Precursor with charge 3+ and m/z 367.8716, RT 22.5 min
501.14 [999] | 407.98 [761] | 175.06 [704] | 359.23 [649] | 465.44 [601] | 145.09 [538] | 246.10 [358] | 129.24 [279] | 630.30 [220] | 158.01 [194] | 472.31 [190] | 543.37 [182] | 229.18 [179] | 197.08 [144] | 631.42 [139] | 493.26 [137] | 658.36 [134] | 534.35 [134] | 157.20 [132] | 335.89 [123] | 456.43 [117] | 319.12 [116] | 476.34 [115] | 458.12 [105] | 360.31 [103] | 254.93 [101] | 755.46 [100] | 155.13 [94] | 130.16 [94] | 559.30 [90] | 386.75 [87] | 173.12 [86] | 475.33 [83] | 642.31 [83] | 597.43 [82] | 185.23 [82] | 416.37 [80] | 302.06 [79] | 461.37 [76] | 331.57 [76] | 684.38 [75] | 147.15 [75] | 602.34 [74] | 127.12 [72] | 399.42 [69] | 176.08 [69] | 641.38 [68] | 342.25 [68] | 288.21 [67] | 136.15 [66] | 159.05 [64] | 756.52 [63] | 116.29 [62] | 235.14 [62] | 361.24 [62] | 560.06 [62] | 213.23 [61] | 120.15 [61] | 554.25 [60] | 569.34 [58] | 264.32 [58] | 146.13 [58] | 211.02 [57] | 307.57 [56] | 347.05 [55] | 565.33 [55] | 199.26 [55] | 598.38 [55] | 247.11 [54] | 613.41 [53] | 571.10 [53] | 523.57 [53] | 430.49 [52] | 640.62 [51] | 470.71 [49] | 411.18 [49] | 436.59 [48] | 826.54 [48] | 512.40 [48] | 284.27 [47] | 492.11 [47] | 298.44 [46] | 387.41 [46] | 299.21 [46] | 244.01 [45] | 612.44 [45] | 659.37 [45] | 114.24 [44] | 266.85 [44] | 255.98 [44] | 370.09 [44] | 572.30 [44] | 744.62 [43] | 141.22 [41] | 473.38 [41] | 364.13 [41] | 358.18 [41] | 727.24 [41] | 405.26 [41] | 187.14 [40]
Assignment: TADRDALLAR (prob. 99%)
Monoisotopic mass: 1100.5938 Da
Precursor mass error: -0.8 ppm
Bonds covered: 9 of 9
Precursor neutral mass: 1100.593 Da
Ions assigned:
* 175.06 = y1
* 246.10 = y2
* 359.23 = y3
* 472.31 = y4
* 543.37 = y5
* 658.36 = y6
* 407.98 = y7²⁺
* 465.44 = y8²⁺
* 501.14 = y9²⁺
* 173.12 = b2
* 559.30 = b5
* 630.30 = b6
* 456.43 = y8-H2O²⁺
* 155.13 = b2-H2O
* 145.09 = a2
* 360.31 = y3 isotope
* 473.38 = y4 isotope
* 659.37 = y6 isotope

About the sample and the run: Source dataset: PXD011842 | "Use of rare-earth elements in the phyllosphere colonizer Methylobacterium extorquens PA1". Organism: Methylorubrum extorquens PA1. Experimental condition: strain: PA1; material: bacterial cells; setting: in planta (Arabidopsis thaliana phyllosphere). The protease used was trypsin. Peptides were fragmented with HCD and the spectra were recorded on Orbitrap Fusion. Fragments were measured at unit resolution, so match them within 0.5 m/z.